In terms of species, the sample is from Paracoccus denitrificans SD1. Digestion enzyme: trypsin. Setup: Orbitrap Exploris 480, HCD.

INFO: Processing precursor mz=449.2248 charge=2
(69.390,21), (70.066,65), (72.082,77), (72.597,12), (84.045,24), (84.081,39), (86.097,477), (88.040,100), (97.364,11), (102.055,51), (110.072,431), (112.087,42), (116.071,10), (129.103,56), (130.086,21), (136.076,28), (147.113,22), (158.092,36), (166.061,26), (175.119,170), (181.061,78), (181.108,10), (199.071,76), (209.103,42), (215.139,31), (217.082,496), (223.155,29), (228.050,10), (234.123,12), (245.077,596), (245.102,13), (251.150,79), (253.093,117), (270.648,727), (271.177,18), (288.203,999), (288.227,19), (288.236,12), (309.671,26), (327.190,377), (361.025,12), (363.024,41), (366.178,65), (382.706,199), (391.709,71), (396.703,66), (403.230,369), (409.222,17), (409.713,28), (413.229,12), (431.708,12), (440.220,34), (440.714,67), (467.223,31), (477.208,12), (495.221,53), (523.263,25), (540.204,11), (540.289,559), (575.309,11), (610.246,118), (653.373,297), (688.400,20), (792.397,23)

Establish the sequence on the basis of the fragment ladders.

A precursor at m/z 449.2248 with charge 2+ means a neutral mass of 896.435 Da.

y ions in order from the C-terminus, measured from water plus a proton (19.018):
y1 175.119: +156.101 = R
y2 288.203: +113.084 = L/I
y3 403.230: +115.027 = D
y4 540.289: +137.059 = H
y5 653.373: +113.084 = L/I
Step from the last y ion to MH+: 244.07 = maybe D + E, or M(+15.99) + P; order not shown

From the N-terminus, the b series, with one proton (1.007) as its origin:
b2 245.077: +244.070 = maybe D + E, or M(+15.99) + P; order not shown
b4 495.221: +250.144 = maybe H + L/I; order not shown
b5 610.246: +115.025 = D
Remainder from the last b ion to MH+ minus water: 269.19 = maybe L/I + R; order not shown

Result: (244.070 Da)LHDLR, incomplete where a mass is shown. L stands for leucine or isoleucine, which have the same mass.

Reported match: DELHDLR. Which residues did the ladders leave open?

DE accounts for the 244.070 gap (calc. 244.070).
Calculated mass 896.435 Da; observed 896.435 Da.

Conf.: confident, 99%
Annotation:
- imm E-H2O, 84.045
- imm L/I, 86.097
- a1, 88.040
- imm E, 102.055
- imm H, 110.072
- imm R-NH3, 112.087
- y1-NH3, 158.092
- y1, 175.119
- a2, 217.082
- internal LH-CO, 223.155
- b2, 245.077
- internal LH, 251.150
- internal HD, 253.093
- y4^2, 270.648
- y2-NH3, 271.177
- y2, 288.203
- y5^2, 327.190
- internal LHD, 366.178
- y6-H2O^2, 382.706
- y6^2, 391.709
- y3, 403.230
- prec-H2O^2, 440.220
- prec-NH3^2, 440.714
- a4, 467.223
- b4-H2O, 477.208
- b4, 495.221
- y4-NH3, 523.263
- y4, 540.289
- b5, 610.246
- y5, 653.373